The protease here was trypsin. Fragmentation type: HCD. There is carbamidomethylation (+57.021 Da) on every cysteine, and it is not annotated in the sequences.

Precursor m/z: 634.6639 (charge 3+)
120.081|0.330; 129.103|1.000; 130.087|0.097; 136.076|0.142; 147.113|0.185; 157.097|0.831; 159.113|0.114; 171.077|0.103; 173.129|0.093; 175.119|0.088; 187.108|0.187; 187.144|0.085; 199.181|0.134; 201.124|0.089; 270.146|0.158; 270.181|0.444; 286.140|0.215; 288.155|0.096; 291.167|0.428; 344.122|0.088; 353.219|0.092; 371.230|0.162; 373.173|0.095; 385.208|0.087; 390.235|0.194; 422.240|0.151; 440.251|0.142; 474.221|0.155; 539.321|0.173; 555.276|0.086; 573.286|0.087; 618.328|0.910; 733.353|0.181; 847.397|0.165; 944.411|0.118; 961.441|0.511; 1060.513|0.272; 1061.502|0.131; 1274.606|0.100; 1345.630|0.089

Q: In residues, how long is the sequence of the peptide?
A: Its length is 18 residues.

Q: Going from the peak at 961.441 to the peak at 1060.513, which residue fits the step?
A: For a gap of 99.072, the match is valine (V), with residue mass 99.068.

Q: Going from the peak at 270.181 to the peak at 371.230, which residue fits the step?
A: The spacing comes out at 101.049. That corresponds to threonine (T), residue mass 101.048.

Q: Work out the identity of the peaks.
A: y1 +K = 147.11, y3 +GS = 291.17, y4 +V = 390.24, y6 +PM = 618.33, y7 +D = 733.35, y8 +N = 847.40, y9 +N = 961.44, y10 +V = 1060.51, y12 +DV = 1274.61, b1 +(+43.01)-L = 157.10, b2 +I = 270.18, b3 +T = 371.23, y1-NH3 = 130.09, y4-NH3(2+) = 187.11, y9-NH3 = 944.41, b3-H2O = 353.22, b4-H2O = 440.25, b5-H2O = 539.32, a1 = 129.10, int(TSV-H2O) = 270.15, int(VAD) = 286.14, int(TSV) = 288.16, int(NND) = 344.12, int(SVAD) = 373.17, int(VADV) = 385.21

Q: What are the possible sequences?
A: (+43.01)-LITSVADVVNNDPMVGSK - 0.99

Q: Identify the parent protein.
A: Glycogen phosphorylase, liver form (PYGL, P06737), residues 623 to 640.